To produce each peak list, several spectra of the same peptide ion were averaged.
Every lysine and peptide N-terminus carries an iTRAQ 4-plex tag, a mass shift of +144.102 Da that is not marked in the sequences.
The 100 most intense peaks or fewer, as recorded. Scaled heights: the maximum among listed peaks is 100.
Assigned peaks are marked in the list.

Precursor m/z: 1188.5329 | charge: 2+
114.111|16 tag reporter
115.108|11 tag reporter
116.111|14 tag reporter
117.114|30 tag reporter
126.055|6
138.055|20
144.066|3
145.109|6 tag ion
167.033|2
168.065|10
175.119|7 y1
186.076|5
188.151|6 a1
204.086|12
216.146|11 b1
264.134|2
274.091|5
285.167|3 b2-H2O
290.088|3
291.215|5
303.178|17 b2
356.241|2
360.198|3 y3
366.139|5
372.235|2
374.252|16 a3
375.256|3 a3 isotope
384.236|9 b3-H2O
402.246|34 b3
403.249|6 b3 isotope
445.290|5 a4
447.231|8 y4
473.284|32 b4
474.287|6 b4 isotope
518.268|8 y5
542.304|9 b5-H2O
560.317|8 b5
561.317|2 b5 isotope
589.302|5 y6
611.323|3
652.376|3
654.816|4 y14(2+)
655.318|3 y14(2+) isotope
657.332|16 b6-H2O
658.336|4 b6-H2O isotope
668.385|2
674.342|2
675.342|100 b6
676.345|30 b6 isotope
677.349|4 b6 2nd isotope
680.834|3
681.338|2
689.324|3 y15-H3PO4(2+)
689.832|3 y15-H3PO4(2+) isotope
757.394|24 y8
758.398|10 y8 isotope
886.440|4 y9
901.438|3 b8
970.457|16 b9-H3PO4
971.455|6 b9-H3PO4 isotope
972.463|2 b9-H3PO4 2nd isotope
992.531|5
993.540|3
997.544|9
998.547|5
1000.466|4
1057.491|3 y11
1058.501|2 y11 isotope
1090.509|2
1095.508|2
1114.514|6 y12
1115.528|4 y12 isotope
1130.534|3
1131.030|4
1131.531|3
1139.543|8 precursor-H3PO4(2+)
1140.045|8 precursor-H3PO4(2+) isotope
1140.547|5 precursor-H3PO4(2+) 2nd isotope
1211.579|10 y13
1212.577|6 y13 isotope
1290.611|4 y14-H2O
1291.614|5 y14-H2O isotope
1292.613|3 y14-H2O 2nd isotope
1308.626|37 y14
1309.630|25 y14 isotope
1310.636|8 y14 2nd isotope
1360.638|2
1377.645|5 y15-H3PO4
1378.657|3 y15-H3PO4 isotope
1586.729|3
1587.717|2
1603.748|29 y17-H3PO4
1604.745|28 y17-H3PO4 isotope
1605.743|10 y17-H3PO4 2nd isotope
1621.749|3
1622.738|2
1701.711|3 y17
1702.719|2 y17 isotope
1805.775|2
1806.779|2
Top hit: ASVASDPES[+79.9663]PPGGNEPAAASGQR
Reliability: 99%
Modified residues: phosphorylation on S9; Theoretical neutral mass: 2375.0512 Da; Bond coverage: 18 of 22; Protein: mRNA cap guanine-N(7) methyltransferase (Rnmt, Q9D0L8); Protein positions: 7-29

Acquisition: Sample origin: Mus musculus. Precursor fragmentation: HCD.